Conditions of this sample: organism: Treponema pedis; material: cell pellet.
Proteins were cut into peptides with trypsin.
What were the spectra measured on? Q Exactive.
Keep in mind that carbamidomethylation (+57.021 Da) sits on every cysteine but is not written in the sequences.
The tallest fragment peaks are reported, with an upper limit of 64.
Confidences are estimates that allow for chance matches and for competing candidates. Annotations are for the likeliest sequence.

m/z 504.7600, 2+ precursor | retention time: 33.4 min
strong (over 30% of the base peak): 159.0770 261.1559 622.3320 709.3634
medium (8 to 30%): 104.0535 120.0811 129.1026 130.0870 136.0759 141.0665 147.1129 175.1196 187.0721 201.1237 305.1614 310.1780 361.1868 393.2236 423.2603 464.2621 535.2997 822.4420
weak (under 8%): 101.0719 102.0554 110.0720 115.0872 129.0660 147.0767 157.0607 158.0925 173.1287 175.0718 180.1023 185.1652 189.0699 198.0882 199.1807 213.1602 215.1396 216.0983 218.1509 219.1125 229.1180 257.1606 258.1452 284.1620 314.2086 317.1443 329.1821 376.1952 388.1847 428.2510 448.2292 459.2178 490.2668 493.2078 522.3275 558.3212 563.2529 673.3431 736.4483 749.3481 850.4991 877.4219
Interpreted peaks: 709.3634 (y7), 622.3320 (y6), 159.0770 (a2), 175.1196 (y1), 120.0811 (Imm-F), 201.1237 (internal-IS), 535.2997 (y5), 464.2621 (y4), 187.0721 (b2), 822.4420 (y8), 361.1868 (internal-AAAF), 305.1614 (y2-NH3), 393.2236 (y3), 158.0925 (y1-NH3), 376.1952 (y3-NH3), 147.0767 (internal-SS-CO), 173.1287 (internal-IS-CO), 317.1443 (internal-SSAA), 157.0607 (internal-SS-H2O), 229.1180 (internal-DI), 219.1125 (internal-AF), 175.0718 (internal-SS)
Interpretation: ADISSAAAFR
Assignment confidence: 0.99
Modifications: none | Calculated monoisotopic mass: 1007.5036 Da | Precursor error: +1.8 ppm | Intensity explained: 53% | Protein match: Phosphatase/nucleotidase (TPE_0660, S6A320) | Location: 416-425 | Measured neutral mass: 1007.505 Da